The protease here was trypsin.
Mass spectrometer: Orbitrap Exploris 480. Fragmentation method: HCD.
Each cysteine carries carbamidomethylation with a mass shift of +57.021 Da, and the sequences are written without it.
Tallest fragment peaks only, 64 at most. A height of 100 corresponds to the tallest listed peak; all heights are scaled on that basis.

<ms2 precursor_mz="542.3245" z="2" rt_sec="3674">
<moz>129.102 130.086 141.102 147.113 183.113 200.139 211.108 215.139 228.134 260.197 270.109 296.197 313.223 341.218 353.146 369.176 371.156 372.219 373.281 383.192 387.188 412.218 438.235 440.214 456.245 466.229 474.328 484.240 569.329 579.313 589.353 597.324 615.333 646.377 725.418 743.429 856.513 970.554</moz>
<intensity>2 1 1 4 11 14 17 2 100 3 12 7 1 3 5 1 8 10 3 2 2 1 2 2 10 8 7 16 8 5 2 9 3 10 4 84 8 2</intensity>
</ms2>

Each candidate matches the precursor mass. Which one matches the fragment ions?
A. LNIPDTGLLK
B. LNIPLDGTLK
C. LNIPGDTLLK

Best fit: C
Series b and y, matched ions: 10 for A, 9 for B and 12 for C.

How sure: almost certain, 99%
Peak identities:
147.11  y1+
260.20  y2+
373.28  y3+
474.33  y4+
589.35  y5+
646.38  y6+
743.43  y7+
372.22  y7++
856.51  y8+
970.55  y9+
228.13  b2+
341.22  b3+
129.10  y1-H2O+
130.09  y1-NH3+
725.42  y7-H2O+
211.11  b2-NH3+
200.14  a2+
313.22  a3+
215.14  TL internal
270.11  PGD internal
371.16  PGDT internal
383.19  IPGD internal
387.19  GDTL internal
484.24  PGDTL internal
597.32  PGDTLL internal